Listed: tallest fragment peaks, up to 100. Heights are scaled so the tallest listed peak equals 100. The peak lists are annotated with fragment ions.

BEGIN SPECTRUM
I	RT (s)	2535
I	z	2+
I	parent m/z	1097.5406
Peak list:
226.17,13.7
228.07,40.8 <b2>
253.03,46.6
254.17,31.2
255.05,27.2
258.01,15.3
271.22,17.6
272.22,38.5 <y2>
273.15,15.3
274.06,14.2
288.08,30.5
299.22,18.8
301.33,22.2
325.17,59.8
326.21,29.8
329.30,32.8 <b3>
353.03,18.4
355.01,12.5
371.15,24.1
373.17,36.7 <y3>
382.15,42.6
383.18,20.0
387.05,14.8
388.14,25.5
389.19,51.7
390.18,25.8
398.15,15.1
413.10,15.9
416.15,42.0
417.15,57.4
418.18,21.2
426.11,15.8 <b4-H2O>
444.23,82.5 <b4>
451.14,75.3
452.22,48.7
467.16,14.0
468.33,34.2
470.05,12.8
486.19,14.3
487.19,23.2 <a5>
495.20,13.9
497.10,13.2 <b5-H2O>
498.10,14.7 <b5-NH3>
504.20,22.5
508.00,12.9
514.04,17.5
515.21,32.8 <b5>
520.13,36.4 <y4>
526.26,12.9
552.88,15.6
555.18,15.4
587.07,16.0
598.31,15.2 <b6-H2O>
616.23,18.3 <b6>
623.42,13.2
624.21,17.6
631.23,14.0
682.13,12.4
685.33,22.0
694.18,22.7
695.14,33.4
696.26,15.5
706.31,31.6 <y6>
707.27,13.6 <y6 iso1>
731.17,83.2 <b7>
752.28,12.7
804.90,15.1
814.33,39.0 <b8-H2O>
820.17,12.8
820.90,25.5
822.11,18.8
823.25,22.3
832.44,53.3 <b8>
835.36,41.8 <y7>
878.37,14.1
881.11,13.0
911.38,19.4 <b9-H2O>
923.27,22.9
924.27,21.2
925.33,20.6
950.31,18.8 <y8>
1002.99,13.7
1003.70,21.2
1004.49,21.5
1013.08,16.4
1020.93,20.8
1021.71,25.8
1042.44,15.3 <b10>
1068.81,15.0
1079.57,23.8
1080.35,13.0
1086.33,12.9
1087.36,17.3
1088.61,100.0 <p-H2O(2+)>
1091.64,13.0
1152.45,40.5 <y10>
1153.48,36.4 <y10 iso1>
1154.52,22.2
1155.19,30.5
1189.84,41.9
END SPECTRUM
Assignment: KVTDATDTPIMADESVFTPR
Chance of being right: 0.99
PTMs: none; Formula: C94H152N24O34S; Error: +2.0 ppm; Matched intensity: 34%; Cleavages seen: 14 of 19; Protein's organism: Bacillus subtilis; Neutral mass: 2193.067 Da

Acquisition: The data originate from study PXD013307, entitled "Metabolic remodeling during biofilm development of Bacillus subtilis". Source species: Bacillus subtilis subsp. subtilis NCIB 3610 = ATCC 6051 = DSM 10. Experimental condition: strain: NCIB 3610; material: pellicle biofilm cells; time: 28 h. Protease for the digest: trypsin. Fragmentation: HCD. Expect fragment mass errors of up to 0.5 m/z.